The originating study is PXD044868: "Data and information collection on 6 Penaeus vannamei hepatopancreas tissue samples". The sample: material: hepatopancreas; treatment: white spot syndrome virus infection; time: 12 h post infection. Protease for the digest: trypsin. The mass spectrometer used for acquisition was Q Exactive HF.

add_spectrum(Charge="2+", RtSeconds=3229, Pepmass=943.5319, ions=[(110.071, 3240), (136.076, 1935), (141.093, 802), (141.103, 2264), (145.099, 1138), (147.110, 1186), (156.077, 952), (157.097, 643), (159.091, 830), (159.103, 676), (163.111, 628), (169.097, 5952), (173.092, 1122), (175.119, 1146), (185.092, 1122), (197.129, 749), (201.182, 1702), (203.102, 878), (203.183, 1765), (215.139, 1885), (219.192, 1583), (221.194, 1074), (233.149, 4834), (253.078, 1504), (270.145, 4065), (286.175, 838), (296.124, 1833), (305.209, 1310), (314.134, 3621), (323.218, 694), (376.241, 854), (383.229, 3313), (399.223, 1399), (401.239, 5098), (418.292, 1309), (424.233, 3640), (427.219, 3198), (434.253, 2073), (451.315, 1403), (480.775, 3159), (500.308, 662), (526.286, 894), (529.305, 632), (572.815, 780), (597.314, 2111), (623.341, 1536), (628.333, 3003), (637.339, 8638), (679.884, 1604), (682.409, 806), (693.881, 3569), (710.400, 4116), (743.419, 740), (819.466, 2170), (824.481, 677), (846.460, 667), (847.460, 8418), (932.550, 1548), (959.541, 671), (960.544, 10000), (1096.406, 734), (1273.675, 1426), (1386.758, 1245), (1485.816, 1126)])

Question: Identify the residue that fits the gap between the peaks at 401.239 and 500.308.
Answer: A gap of 99.069 fits valine (V), residue mass 99.068.

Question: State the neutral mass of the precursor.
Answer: By the relation M = (m/z − 1.00728) × 2, M is 1885.049 Da.

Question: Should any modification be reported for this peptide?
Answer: Yes. Mods: an iTRAQ 8-plex tag on the N-terminus.

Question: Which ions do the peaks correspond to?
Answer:
y2 +TL 233.149
y4 +PA 401.239
y5 +V 500.308
b1 +(itraq8)-E 434.253
b2 +Y 597.314
b3 +L 710.400
b4 +H 847.460
b5 +L 960.544
b7^2 +PS 572.815
b8 +E 1273.675
b8^2 637.339
b9 +I 1386.758
b9^2 693.881
b10 +V 1485.816
b10^2 743.419
y2-H2O 215.139
y3-H2O 286.175
y4-H2O 383.229
b8-H2O^2 628.333
a3 682.409
a4 819.466
a5 932.550
internal PA-CO 141.103
internal PS-CO 157.097
internal PA 169.097
internal AT 173.092
internal PS 185.092
internal VP 197.129
internal PAT 270.145
internal PSE-H2O 296.124
internal PSE 314.134
internal LPSE 427.219
internal PSEIV 526.286
internal PSEIVP 623.341
imm H 110.071
imm Y 136.076
tag ion 305.209

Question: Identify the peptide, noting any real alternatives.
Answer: {"(itraq8)-EYLHLPSEIVPATL": "secure, 99%"}

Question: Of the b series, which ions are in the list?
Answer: b1, b2, b3, b4, b5, b7, b8, b9 and b10.

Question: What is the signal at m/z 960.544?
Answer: The annotation at m/z 960.544 is b5, which stands for the first 5 residues (EYLHL), charge 1+.

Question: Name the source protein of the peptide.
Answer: S10e ribosomal protein (C7M84_000356, A0A423TWT2), residues 80 to 93.